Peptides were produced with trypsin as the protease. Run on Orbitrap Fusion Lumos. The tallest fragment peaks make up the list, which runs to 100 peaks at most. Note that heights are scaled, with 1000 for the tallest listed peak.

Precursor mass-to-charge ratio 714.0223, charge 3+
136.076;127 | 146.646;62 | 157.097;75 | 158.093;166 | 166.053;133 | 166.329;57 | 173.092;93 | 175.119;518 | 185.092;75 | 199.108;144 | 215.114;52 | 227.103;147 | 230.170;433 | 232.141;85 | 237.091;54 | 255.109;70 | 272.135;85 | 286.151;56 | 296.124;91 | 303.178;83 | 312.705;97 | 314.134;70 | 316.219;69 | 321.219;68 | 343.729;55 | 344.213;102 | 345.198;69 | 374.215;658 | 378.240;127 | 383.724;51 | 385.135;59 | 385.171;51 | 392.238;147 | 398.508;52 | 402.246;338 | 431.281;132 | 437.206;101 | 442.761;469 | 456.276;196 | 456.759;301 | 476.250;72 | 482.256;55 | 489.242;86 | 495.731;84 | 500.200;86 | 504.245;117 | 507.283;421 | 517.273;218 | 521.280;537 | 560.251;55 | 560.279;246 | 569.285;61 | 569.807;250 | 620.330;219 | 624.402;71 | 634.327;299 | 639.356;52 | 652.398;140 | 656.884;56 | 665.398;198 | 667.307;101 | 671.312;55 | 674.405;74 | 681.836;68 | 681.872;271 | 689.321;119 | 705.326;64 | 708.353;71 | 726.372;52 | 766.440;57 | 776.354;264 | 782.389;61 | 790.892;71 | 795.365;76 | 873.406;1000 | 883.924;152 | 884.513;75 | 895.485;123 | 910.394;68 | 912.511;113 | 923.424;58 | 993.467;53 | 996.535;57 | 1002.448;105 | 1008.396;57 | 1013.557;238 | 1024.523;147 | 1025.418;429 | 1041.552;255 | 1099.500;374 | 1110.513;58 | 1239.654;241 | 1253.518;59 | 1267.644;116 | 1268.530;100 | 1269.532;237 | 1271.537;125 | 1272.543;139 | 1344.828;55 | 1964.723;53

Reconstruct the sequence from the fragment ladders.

For precursor m/z 714.0223 and charge 3+: neutral mass 2139.045 Da.

y ions in order from the C-terminus, measured from water plus a proton (19.018):
y1 175.119: +156.101 = R
y2 232.141: +57.022 = G
y3 303.178: +71.037 = A
y4 374.215: +71.037 = A
y5 489.242: +115.027 = D
y6 560.279: +71.037 = A
y7 689.321: +129.042 = E
y8 776.354: +87.033 = S
y9 873.406: +97.052 = P
y10 1002.448: +129.042 = E
y11 1099.500: +97.052 = P
From the end of the y ladder to the whole peptide (MH+): 1040.55 = a stretch of undetermined residues

b series, read from the N-terminus, starting from a proton (1.007):
b ion 912.511: +911.504 = a stretch of undetermined residues
b ion 1041.552: +129.041 = E
b ion 1267.644: +226.092 = a gap (could be E + P, in either order)

Partial sequence: <gap 911.504>EPEPSEADAAGR.

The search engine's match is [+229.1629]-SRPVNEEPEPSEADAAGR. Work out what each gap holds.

Gap 911.504 -> [+229.1629]-SRPVNE (911.503)
Its calculated mass is 2139.040 Da, and the precursor gives 2139.045.

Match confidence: almost certain, 99%
Fragment ions:
157.097 → int PS-CO
158.093 → y1-NH3+
175.119 → y1+
185.092 → int PS
199.108 → int EP-CO
215.114 → y2-NH3+
227.103 → int EP
230.170 → intact tag
232.141 → y2+
286.151 → y3-NH3+
296.124 → int EPS-H2O
303.178 → y3+
314.134 → int EPS
374.215 → y4+
383.724 → b5-NH3++
385.171 → int PSEA
392.238 → b5++
437.206 → y9++
456.276 → b2-NH3+
456.759 → b6++
489.242 → y5+
500.200 → int PSEAD
521.280 → b7++
560.279 → y6+
569.807 → b8++
634.327 → b9++
652.398 → b4-NH3+
671.312 → y7-H2O+
689.321 → y7+
726.372 → b11++
766.440 → b5-NH3+
776.354 → y8+
790.892 → b12++
873.406 → y9+
883.924 → b14++
884.513 → a6+
895.485 → b6-NH3+
912.511 → b6+
1002.448 → y10+
1013.557 → a7+
1024.523 → b7-NH3+
1041.552 → b7+
1099.500 → y11+
1239.654 → a9+
1267.644 → b9+